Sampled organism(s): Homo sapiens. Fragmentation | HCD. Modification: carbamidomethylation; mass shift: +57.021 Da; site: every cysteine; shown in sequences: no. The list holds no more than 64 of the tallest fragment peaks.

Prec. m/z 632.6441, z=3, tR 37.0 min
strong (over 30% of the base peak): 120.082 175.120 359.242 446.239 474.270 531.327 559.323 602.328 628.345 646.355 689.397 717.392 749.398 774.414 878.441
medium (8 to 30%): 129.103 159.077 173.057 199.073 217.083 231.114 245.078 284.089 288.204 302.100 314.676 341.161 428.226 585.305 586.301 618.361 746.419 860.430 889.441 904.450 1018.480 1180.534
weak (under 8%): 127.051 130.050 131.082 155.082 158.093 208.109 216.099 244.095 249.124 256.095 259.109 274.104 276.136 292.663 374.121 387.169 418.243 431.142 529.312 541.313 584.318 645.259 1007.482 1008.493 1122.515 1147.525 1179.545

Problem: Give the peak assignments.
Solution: 175.12 [y_1+ +R] | 288.20 [y_2+ +I] | 359.24 [y_3+ +A] | 474.27 [y_4+ +D] | 602.33 [y_5+ +Q] | 749.40 [y_6+ +F] | 878.44 [y_7+ +E] | 1007.48 [y_8+ +E] | 1122.52 [y_9+ +N[+0.9840]] | 1179.55 [y_10+ +G] | 446.24 [b_4+] | 559.32 [b_5+ +I] | 646.36 [b_6+ +S] | 717.39 [b_7+ +A] | 774.41 [b_8+ +G] | 889.44 [b_9+ +N[+0.9840]] | 1018.48 [b_10+ +E] | 1147.53 [b_11+ +E] | 158.09 [y_1-NH3+] | 584.32 [y_5-H2O+] | 585.31 [y_5-NH3+] | 292.66 [y_5-H2O++] | 860.43 [y_7-H2O+] | 428.23 [b_4-H2O+] | 541.31 [b_5-H2O+] | 628.35 [b_6-H2O+] | 314.68 [b_6-H2O++] | 418.24 [a_4+] | 531.33 [a_5+] | 618.36 [a_6+] | 689.40 [a_7+] | 746.42 [a_8+] | 131.08 [int. SA-CO] | 159.08 [int. SA] | 173.06 [int. GN[+0.9840]] | 216.10 [int. SAG] | 217.08 [int. N[+0.9840]E-CO] | 244.10 [int. QD] | 245.08 [int. N[+0.9840]E] | 276.14 [int. FQ] | 284.09 [int. GN[+0.9840]E-H2O] | 302.10 [int. GN[+0.9840]E] | 374.12 [int. N[+0.9840]EE] | 431.14 [int. GN[+0.9840]EE] | 120.08 [Imm-F] | 1008.49 [y_8+ isotope]

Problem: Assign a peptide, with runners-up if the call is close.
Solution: RTTSISAGN[+0.9840]EEFQDAIR (prob. 99%)